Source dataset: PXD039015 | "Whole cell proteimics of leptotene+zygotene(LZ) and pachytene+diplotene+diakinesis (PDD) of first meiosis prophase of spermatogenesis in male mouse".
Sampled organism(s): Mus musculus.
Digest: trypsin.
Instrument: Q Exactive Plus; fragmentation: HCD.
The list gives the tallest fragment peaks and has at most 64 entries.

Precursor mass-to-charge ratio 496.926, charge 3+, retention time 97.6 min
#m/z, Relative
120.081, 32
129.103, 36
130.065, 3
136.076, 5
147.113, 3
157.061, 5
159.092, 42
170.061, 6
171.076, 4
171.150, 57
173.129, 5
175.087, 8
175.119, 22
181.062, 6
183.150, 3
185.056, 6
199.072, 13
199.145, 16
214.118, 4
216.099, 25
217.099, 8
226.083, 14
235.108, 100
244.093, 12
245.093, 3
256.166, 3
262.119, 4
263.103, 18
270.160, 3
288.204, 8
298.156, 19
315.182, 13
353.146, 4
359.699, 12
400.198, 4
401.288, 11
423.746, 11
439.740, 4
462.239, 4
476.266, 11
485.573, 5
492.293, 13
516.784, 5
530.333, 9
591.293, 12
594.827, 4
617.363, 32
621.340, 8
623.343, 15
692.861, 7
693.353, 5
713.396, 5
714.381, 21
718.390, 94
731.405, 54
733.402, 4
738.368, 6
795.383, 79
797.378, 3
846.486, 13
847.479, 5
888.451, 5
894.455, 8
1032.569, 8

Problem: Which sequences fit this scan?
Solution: NEGGVWKPEGLFR [secure]

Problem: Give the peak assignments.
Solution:
120.081  Imm-F
159.092  Imm-W
175.119  y1
214.118  int. GGV
216.099  a2
226.083  b2-H2O
244.093  b2
359.699  y6(2+)
400.198  int. GGVW
423.746  y7(2+)
492.293  y4
516.784  y8(2+)
594.827  y10(2+)
621.340  y5
623.343  y11(2+)
718.390  y6
846.486  y7
1032.569  y8

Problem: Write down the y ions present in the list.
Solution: y1, y4, y5, y6, y7, y8, y10 and y11.